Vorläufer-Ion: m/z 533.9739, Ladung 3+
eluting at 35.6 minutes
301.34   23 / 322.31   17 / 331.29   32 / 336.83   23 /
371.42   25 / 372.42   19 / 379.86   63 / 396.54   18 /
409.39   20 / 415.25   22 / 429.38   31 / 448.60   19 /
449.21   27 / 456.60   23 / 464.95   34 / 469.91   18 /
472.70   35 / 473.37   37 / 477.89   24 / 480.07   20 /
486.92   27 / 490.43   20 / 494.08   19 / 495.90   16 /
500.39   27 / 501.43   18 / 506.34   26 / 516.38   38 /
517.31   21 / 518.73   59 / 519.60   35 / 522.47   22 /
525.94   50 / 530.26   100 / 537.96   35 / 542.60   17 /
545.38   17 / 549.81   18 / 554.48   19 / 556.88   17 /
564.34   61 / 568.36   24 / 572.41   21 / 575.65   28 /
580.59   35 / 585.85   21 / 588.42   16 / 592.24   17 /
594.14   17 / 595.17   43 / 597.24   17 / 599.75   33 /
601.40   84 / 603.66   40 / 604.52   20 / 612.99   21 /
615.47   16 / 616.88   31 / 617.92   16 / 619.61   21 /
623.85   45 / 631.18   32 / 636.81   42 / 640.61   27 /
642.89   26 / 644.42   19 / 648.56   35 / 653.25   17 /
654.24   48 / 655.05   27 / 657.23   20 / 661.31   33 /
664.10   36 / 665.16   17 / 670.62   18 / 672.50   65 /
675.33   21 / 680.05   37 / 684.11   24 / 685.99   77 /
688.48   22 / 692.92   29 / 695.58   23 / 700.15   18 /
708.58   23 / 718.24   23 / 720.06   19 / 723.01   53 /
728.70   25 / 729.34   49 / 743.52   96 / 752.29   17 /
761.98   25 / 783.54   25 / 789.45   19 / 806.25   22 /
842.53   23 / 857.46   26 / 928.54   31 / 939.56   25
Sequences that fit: {"ALHQNPPVAAAGGLKR": "firm"}
PTMs: none; Chemical formula: C70H118N24O19; Precursor mass error: -0.4 ppm; Matched intensity: 29%; Backbone bonds with an ion: 10 of 15; Protein match: Adenylosuccinate synthetase isozyme 1 (ADSSL1, A0A6J0VCD9); Location: 22-37; Protein's organism: Pogona vitticeps; Observed mass: 1598.900 Da; Order taken from the database: A1-L2, Q4-N5, G13-R16
Assignments: 322.31 (b3) | 331.29 (b6^2) | 379.86 (b7^2) | 429.38 (b8^2) | 464.95 (b9^2) | 473.37 (y4) | 500.39 (b10^2) | 518.73 (y11^2) | 530.26 (y5) | 564.34 (b5 or b12^2) | 601.40 (y6) | 661.31 (b6) | 672.50 (y7) | 708.58 (y14^2) | 743.52 (y8) | 842.53 (y9) | 857.46 (b8) | 928.54 (b9) | 939.56 (y10)

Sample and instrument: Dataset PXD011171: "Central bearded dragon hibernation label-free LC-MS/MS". Sample organism: Pogona vitticeps. Protease: trypsin. Instrument | Orbitrap Fusion Lumos. Fragment masses are of low resolution, good to about 0.5 m/z.